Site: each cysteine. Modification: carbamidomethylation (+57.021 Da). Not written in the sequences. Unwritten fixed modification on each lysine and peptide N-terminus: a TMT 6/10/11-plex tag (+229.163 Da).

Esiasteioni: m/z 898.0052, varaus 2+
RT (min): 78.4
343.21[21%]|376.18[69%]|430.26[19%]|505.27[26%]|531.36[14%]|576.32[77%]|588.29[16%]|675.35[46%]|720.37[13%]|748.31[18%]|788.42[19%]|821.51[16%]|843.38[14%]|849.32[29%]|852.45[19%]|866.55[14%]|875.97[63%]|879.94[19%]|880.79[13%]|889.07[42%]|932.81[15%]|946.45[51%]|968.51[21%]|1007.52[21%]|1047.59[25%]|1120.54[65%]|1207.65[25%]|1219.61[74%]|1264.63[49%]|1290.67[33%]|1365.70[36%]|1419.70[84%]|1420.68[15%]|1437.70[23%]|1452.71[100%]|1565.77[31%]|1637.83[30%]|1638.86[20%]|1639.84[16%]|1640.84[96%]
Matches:
- LSTGCTGTLVAEK | 99%
Elemental formula: C71[13C]8H137N17[15N]2O25S | Calculated monoisotopic mass: 1793.9963 Da | Error: -0.2 ppm | Matched intensity: 71% | Source protein: Serine protease 23 (PRSS23, O95084) | Residues: 156-168 | Observed mass: 1793.996 Da | Order not shown by the fragments: G7-T8
Matched peaks: b1 343.21, y1 376.18, b2 430.26, y2 505.27, b3 531.36, y3 576.32, b4 588.29, y4 675.35, a5 720.37, b5 748.31, y5 788.42, b6 849.32, parent-H2O²⁺ 889.07, y7 946.45, b8 1007.52, y8 1047.59, b9 1120.54, y9 1207.65, b10 1219.61, y10 1264.63, b11 1290.67, y11 1365.70, b12 1419.70, b12 iso1 1420.68, y12 1452.71

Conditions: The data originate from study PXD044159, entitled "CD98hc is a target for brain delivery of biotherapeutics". Origin (species): Homo sapiens. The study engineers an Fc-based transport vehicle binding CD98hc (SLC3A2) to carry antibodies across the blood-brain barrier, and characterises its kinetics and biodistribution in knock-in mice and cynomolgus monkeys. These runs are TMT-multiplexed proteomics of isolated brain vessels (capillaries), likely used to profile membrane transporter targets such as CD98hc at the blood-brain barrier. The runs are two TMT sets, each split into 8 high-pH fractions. Peptides were produced with trypsin as the protease. Fragment spectra were generated by CID and measured on Orbitrap Fusion. The fragment scans are low resolution (about ±0.5 m/z).